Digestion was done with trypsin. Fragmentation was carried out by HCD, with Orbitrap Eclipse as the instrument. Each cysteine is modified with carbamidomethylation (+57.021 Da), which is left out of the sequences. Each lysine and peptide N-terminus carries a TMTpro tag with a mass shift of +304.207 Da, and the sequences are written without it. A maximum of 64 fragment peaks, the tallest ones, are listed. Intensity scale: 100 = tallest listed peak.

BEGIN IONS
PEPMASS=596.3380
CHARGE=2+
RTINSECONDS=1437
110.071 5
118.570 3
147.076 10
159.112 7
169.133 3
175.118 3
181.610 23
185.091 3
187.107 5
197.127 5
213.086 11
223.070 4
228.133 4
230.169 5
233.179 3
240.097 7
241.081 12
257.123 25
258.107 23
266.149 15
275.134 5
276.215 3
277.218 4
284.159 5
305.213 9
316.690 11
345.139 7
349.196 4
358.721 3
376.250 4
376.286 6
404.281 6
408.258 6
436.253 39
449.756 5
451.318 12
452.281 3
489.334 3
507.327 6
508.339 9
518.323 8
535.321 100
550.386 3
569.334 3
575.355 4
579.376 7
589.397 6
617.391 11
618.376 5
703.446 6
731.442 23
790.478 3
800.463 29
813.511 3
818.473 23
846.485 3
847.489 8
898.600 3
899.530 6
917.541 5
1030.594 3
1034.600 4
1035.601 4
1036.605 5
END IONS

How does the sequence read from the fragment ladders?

The neutral mass of the precursor (m/z 596.3380, 2+) is 1190.661 Da.

b series, N-terminal end first, starting from the mass of a proton (1.007):
b1 436.253: +435.246 = M with the terminal +304.21
b2 535.321: +99.068 = V
b4 731.442: +196.121 = maybe P + V; order not shown
b5 818.473: +87.031 = S
b6 917.541: +99.068 = V
Taking water and the last b ion from MH+ leaves 256.12 = possibly Q + Q

These singly charged ions give only part of the sequence: MV[196.121 Da]SV[256.12 Da].

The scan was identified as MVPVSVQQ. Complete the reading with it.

Gap 196.121 -> PV (196.121)
Gap 256.12 -> QQ (256.117)
Calculated mass 1190.665 Da; observed 1190.661 Da.

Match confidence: high
Labelled peaks:
147.076  y1
159.112  internal-VS-CO
169.133  internal-VP-CO
187.107  internal-VS
197.127  internal-VP
228.133  internal-VQ
257.123  y2-H2O
258.107  y2-NH3
266.149  internal-PVS-H2O
275.134  y2
284.159  internal-PVS
305.213  whole tag
408.258  a1
436.253  b1
507.327  a2
535.321  b2
703.446  a4
731.442  b4
790.478  a5
800.463  b5-H2O
818.473  b5
899.530  b6-H2O
917.541  b6